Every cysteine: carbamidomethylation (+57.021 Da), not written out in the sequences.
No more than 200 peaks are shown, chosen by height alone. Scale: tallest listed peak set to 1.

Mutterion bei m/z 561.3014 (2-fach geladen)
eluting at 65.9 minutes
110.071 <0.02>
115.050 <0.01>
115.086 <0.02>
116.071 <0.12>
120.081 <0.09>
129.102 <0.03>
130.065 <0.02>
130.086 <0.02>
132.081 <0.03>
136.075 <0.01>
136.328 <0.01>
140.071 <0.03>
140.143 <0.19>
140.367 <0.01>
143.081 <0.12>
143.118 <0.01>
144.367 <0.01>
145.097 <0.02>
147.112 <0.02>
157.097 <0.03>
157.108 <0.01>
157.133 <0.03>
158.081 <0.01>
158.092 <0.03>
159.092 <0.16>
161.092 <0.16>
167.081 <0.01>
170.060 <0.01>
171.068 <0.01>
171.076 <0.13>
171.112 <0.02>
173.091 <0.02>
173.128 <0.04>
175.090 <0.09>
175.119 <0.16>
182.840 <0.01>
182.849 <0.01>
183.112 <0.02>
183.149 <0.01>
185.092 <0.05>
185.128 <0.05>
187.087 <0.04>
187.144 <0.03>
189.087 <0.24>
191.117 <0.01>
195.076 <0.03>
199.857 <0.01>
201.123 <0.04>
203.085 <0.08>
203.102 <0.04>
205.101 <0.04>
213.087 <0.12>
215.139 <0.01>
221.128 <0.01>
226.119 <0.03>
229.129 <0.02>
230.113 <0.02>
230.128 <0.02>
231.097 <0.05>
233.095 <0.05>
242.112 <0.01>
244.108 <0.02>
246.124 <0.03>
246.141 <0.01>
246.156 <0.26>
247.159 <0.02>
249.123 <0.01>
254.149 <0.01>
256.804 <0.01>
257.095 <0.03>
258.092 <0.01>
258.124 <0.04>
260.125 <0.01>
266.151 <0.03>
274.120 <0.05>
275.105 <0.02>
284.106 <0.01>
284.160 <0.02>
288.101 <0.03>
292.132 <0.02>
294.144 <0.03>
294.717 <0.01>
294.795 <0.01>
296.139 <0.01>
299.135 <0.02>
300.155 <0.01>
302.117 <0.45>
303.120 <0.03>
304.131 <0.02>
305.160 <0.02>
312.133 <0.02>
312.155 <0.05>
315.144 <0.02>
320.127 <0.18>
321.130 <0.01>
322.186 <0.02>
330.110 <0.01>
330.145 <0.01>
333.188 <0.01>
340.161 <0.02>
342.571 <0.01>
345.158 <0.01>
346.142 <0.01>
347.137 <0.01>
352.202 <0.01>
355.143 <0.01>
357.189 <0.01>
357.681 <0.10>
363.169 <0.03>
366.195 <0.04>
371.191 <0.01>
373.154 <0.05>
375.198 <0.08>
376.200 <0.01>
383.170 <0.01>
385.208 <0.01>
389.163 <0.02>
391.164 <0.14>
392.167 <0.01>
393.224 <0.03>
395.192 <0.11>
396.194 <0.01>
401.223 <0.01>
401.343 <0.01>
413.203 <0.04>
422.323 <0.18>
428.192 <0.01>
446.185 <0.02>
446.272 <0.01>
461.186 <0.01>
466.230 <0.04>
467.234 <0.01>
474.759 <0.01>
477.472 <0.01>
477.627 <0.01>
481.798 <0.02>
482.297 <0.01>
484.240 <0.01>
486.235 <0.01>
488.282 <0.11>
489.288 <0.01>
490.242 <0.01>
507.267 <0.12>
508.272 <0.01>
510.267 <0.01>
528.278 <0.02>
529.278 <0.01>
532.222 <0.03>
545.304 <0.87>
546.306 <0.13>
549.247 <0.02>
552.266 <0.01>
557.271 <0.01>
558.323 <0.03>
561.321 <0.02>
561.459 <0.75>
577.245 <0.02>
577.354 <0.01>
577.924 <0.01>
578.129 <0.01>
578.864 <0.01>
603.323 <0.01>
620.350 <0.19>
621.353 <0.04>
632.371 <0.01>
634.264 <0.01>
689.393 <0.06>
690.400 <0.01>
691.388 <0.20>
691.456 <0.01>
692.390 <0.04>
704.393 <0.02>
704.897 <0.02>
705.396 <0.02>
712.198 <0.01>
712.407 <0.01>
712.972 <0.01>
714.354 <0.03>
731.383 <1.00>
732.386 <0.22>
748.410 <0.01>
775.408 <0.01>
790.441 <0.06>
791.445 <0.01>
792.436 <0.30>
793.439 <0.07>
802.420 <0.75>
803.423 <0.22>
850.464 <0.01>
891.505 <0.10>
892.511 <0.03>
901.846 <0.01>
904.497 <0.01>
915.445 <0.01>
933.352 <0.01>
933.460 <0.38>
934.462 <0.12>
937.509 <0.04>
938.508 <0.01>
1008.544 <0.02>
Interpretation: ETVTALNAFR, almost certain, 99%
Chemical formula: C49H80N14O16
Calculated monoisotopic mass: 1120.5877 Da
Precursor mass error: +0.5 ppm
Matched intensity: 15%
Cleavages seen: 8 of 9
Source protein: ATP synthase subunit d, mitochondrial (A0A0F7SM68)
Taxon: Phaffia rhodozyma
Measured neutral mass: 1120.588 Da
Ion assignments:
  120.081 immonium F
  157.108 y1-18
  158.092 y1-17
  175.119 y1
  203.102 a2
  213.087 b2-18
  231.097 b2
  305.160 y2-17
  312.155 b3-18
  322.186 y2
  393.224 y3
  413.203 b4-18
  484.240 b5-18
  490.242 y4-17
  507.267 y4
  508.272 y4+i
  603.323 y5-17
  620.350 y5
  621.353 y5+i
  691.388 y6
  692.390 y6+i
  775.408 y7-17
  792.436 y7
  793.439 y7+i
  891.505 y8
  892.511 y8+i

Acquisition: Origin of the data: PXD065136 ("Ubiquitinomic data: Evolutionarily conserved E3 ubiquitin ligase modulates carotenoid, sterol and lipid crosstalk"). The sample derives from Phaffia rhodozyma. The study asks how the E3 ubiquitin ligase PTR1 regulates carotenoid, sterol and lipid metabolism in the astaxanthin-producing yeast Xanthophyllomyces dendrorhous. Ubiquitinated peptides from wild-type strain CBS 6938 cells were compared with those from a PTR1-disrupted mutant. Recorded for this sample: strain: CBS 6938; material: cells; time: 12 h culture; extract: K-ε-GG ubiquitin remnant peptide enrichment. Protein digestion was performed with trypsin. Note that the data were acquired on Q Exactive HF-X with HCD fragmentation.